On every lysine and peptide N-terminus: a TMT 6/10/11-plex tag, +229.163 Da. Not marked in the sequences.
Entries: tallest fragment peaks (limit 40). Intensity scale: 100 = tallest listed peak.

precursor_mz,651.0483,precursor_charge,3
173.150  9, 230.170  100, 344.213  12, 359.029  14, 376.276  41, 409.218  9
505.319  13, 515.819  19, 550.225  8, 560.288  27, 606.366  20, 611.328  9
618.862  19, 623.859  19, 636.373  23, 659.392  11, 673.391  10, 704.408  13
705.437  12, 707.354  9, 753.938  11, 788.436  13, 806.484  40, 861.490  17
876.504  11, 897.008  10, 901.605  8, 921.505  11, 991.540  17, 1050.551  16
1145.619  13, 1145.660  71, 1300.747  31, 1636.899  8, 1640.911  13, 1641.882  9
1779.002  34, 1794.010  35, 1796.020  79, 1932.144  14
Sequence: NTVKEDTVTEK
Confidence in the match: 99%
Molecular formula: C76[13C]12H150N17[15N]3O28; Monoisotopic mass: 1950.1242 Da; Precursor mass error: -0.6 ppm; Matched intensity: 49%; Backbone bonds with an ion: 10 of 10; Protein: UEV and lactate/malate dehyrogenase domains (UEVLD, A0A8P0SEE3); Protein positions: 485-495; Neutral mass: 1950.123 Da
Peak annotations: cleaved tag (230.170); b1+ (344.213); y1+ (376.276); y2+ (505.319); b5++ (515.819); y3+ (606.366); b7++ (623.859); b8++ (673.391); y8++ (704.408); y4+ (705.437); y9++ (753.938); b10++ (788.436); y5+ (806.484); y6+ (921.505); y7+ (1050.551); b6+ (1145.660)

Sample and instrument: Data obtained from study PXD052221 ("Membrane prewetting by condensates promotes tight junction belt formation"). Organism(s): Canis lupus familiaris. Sample details: strain: MDCK-II. Cleavage enzyme: trypsin. These spectra were measured on Orbitrap Fusion Lumos.